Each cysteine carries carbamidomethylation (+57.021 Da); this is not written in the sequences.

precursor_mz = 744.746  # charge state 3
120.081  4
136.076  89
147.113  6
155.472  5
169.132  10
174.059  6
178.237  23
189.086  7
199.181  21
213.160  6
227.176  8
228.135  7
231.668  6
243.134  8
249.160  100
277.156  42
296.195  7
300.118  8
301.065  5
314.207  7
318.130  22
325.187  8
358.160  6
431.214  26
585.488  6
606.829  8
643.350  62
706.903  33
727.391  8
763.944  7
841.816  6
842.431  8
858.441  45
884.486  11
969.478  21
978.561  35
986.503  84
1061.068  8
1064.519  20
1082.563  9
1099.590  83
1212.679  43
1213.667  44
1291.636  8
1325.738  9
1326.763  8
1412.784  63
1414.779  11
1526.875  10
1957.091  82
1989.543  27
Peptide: LYSTEILSILLQNTPENRK [high]
Chemical formula: C99H166N26O32; Matched intensity: 72%; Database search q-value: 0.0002; Protein: Beta-catenin-like protein 1 (LOC113492728, A0A7E5VD00); Protein's organism: Trichoplusia ni; Observed mass: 2231.216 Da; Order not shown by the fragments: L1-Y2, S3-T4, E5-L7, N13-T14, P15-R18
Peak labels:
- 147.113: y1
- 643.350: y5
- 858.441: y7
- 986.503: y8
- 1099.590: y9
- 1212.679: y10
- 606.829: y10++
- 1325.738: y11
- 1412.784: y12
- 706.903: y12++
- 884.486: y15++
- 978.561: y17++
- 277.156: b2
- 969.478: y8-NH3
- 1082.563: y9-NH3
- 249.160: a2
- 189.086: internal ST
- 199.181: internal IL-CO
- 227.176: internal IL
- 243.134: internal EI
- 296.195: internal ILS-H2O
- 300.118: internal STE-H2O
- 314.207: internal ILS
- 318.130: internal STE
- 431.214: internal STEI
- 136.076: immonium Y

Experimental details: The study's record names Spodoptera frugiperda and Trichoplusia ni. The peptides come from proteins digested with trypsin. Peaks come from MaxQuant's processed lists, in which most multiply charged fragments are given as 1+.